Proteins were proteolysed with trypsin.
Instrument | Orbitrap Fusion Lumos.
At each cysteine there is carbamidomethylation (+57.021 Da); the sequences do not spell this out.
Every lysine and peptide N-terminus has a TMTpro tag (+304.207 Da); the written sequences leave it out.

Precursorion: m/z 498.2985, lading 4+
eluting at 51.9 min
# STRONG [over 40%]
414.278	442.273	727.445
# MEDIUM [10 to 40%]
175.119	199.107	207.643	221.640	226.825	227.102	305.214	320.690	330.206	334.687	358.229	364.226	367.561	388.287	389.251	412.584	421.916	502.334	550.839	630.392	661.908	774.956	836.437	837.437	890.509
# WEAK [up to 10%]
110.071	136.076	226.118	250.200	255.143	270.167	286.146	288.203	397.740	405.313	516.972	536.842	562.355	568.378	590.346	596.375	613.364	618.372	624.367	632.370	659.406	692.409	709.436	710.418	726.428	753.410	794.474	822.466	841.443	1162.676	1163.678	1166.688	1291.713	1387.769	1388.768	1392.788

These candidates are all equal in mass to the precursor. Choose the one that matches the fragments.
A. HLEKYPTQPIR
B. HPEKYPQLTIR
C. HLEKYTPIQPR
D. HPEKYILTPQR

Option B, HPEKYPQLTIR.

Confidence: confident
Annotated peaks:
110.07	immonium H
136.08	immonium Y
175.12	y1
199.11	int PE-CO
221.64	b1 2+
226.12	int PQ
227.10	int PE
270.17	b2 2+
288.20	y2
305.21	intact tag
334.69	b3 2+
364.23	y6 2+
367.56	b4 3+
389.25	y3
414.28	a1
421.92	b5 3+
442.27	b1
502.33	y4
516.97	y10 3+
550.84	b4 2+
562.36	int EK
568.38	int KY-CO
596.38	int KY
613.36	y5-NH3
630.39	y5
632.37	b5 2+
659.41	int PEK
661.91	y8 2+
709.44	y6-H2O
710.42	y6-NH3
726.43	y9 2+
727.45	y6
774.96	y10 2+
822.47	int PEKY
890.51	y7